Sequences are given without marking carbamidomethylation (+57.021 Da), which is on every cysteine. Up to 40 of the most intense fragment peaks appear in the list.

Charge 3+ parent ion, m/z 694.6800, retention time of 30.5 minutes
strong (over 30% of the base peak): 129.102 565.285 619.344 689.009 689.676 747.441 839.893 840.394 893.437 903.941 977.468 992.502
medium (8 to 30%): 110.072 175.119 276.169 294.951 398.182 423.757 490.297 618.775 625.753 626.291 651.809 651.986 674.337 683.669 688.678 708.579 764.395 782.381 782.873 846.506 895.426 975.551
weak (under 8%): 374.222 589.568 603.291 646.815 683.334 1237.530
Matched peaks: 175.119 is y1, 490.297 is y4, 619.344 is y5, 747.441 is y6, 374.222 is y6^2+, 846.506 is y7, 423.757 is y7^2+, 975.551 is y8, 674.337 is y11^2+, 782.381 is y13^2+, 839.893 is y14^2+, 903.941 is y15^2+, 977.468 is y16^2+, 651.986 is y16^3+, 276.169 is b2, 618.775 is b10^2+, 895.426 is y15-NH3^2+, 688.678 is prec-H2O^3+, 689.009 is prec-NH3^3+, 840.394 is y14^2+ isotope
Leading candidate: KFKDSEENEEVKETTLR (confidence 0.90)
Chemical formula: C88H144N24O34 | Theoretical neutral mass: 2081.0277 Da | Mass error: -4.6 ppm | Intensity explained: 55% | Residues whose order the peaks leave open: S5-E6, E7-E9, T14-L16

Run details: Organism: Homo sapiens. The proteins had been digested by trypsin. Spectra were acquired by HCD fragmentation.